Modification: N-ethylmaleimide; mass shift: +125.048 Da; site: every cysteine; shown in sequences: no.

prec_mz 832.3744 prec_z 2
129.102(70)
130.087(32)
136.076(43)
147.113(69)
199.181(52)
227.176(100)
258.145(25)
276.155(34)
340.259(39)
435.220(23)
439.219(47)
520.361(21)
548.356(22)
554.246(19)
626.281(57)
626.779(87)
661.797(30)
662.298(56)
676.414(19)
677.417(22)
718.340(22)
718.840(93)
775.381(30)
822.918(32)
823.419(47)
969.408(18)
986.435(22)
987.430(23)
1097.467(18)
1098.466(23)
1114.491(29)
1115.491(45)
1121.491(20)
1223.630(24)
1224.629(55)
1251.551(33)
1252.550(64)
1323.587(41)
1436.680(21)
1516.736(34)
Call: CSVKDEEAEISSNK (85%) or PCEEEVRAWYEK (5%)
Different peptides fit this precursor.
Mods: only the fixed ones
Formula: C67H110N18O29S
Bond coverage: 5 of 13
Protein match: Protein BCL9 homolog (lgs, Q961D9)
Protein positions: 150-163
Explained peaks, taking the likeliest candidate: y1-H2O 129.102; y1-NH3 130.087; y1 147.113; y4 435.220; y8 2+ 439.219; y13 2+ 718.340; b8-H2O 969.408; y10 1121.491
Probably mixed in: LLLAHQQMTADYEK (2+, m/z 830.92): b2 227.176; y2 276.155; b3 340.259; b5 548.356; y4 554.246; b6 676.414

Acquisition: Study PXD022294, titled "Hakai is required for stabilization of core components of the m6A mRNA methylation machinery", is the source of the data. The sample was prepared from Drosophila melanogaster. Sample details: strain: S2R+; material: cells; genotype: control knockdown (lacZ dsRNA). The proteins were cleaved with trypsin. Fragment spectra were generated by HCD and measured on Q Exactive Plus.